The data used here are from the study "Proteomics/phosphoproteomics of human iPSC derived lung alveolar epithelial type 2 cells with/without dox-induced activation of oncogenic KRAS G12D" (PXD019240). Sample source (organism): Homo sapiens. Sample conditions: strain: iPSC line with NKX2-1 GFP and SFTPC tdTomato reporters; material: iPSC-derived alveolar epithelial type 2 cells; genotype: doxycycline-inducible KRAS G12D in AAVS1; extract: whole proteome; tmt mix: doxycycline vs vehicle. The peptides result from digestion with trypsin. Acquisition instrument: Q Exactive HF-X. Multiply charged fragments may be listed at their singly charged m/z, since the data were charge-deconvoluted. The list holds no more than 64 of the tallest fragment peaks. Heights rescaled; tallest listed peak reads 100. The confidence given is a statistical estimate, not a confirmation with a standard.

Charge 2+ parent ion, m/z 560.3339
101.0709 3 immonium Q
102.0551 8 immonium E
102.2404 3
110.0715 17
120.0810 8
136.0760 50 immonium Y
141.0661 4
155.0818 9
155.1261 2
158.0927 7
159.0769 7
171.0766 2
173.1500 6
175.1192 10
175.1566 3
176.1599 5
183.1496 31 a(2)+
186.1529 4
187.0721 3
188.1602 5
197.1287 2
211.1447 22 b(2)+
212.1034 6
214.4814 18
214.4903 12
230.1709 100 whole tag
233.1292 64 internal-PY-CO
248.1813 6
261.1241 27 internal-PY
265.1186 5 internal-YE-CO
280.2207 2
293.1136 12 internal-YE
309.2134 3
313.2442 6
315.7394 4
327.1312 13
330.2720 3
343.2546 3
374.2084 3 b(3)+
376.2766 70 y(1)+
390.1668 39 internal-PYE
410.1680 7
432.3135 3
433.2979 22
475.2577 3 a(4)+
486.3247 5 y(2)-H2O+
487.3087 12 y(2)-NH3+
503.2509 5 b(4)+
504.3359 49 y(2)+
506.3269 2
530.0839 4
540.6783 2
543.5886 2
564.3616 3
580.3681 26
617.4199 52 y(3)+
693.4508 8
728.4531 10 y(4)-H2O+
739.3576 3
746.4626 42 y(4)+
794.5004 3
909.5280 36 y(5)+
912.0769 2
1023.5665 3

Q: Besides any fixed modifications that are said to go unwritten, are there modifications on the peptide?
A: Yes, modified as follows: a TMT 6/10/11-plex tag on K7.

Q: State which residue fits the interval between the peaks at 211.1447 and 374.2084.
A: Difference 163.0637, in line with tyrosine (Y) (residue mass 163.0633).

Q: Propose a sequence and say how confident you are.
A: LPYELQK[TMT6plex]
ID confidence: very strong
Not ruled out: none close